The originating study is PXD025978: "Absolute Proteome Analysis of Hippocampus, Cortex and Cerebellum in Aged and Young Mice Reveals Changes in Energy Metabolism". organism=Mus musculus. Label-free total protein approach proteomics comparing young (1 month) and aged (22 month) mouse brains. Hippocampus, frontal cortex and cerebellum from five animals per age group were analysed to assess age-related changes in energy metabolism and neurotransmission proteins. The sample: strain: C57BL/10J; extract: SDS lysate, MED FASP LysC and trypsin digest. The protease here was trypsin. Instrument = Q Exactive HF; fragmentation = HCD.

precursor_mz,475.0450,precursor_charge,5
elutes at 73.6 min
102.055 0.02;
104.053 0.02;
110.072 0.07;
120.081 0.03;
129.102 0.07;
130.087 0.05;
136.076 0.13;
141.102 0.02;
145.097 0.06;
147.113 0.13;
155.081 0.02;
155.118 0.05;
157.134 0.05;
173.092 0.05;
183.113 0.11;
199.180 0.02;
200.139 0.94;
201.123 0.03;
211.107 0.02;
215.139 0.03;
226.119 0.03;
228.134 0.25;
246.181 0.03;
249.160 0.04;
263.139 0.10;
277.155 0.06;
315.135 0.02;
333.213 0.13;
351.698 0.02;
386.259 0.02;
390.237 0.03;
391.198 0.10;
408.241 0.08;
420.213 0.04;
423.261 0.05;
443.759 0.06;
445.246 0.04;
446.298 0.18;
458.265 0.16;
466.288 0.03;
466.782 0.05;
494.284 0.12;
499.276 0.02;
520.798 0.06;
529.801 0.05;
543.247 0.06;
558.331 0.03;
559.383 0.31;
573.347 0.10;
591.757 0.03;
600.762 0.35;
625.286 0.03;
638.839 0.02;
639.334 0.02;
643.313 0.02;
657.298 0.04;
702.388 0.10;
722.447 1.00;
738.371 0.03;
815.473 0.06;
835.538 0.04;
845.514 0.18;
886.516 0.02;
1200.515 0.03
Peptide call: VCERHLTMDDLATALEGNRVK
Estimated probability: 0.99
Chemical formula: C98H167N31O33S2 | Calculated monoisotopic mass: 2370.1784 Da | Matched intensity: 27% | Bond coverage: 13 of 20 | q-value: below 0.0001 | Protein match: Branched-chain-amino-acid aminotransferase, cytosolic (Bcat1, P24288) | Protein positions: 306-326 | Precursor neutral mass: 2370.189 Da | Residues whose order the peaks leave open: V1-H5, M8-D9, G17-R19
Peak annotations: [(600.762, "b10++"), (147.113, "y1"), (494.284, "y9++"), (702.388, "y6"), (573.347, "y5"), (408.241, "y7++"), (129.102, "y1-H2O"), (110.072, "immonium H"), (543.247, "b9++"), (443.759, "y8++"), (520.798, "y10-H2O++"), (815.473, "y7"), (529.801, "y10++"), (130.087, "y1-NH3"), (420.213, "b7++"), (657.298, "b11++"), (246.181, "y2"), (591.757, "b10-H2O++"), (738.371, "b6"), (625.286, "b5"), (1200.515, "b10"), (102.055, "immonium E"), (351.698, "y6++"), (104.053, "immonium M"), (886.516, "y8")]
Further peaks fit a co-eluting peptide: NLYIISVK (2+, m/z 475.29): b2 228.134, y3 333.213, b3 391.198, y4 446.298, y5 559.383, y6 722.447